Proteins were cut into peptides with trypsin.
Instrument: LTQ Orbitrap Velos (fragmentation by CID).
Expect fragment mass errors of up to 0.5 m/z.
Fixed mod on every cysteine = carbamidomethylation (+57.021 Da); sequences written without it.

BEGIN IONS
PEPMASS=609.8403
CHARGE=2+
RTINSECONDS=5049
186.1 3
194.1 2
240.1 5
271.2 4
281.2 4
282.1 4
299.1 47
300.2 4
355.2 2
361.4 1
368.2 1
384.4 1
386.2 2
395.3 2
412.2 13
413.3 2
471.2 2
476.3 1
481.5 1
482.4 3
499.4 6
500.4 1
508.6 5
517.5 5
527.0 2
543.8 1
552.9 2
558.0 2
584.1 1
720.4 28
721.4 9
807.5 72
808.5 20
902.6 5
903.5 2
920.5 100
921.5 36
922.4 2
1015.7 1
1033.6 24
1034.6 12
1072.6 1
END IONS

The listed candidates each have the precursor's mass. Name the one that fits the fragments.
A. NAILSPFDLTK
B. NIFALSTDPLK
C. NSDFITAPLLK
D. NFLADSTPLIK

NAILSPFDLTK (A). Matched b and y ions stand at 13 for A, 2 for B, 4 for C and 2 for D.

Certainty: 0.99
Fragment assignments:
  186.1 b2
  271.2 a3
  281.2 b3-H2O
  282.1 b3-NH3
  299.1 b3
  395.3 b4-NH3
  412.2 b4
  413.3 b4+i
  471.2 a5
  482.4 b5-NH3
  499.4 b5
  500.4 b5+i
  517.5 y9(2+)
  720.4 y6
  721.4 y6+i
  807.5 y7
  808.5 y7+i
  902.6 y8-H2O
  920.5 y8
  921.5 y8+i
  1033.6 y9
  1034.6 y9+i
  1072.6 b10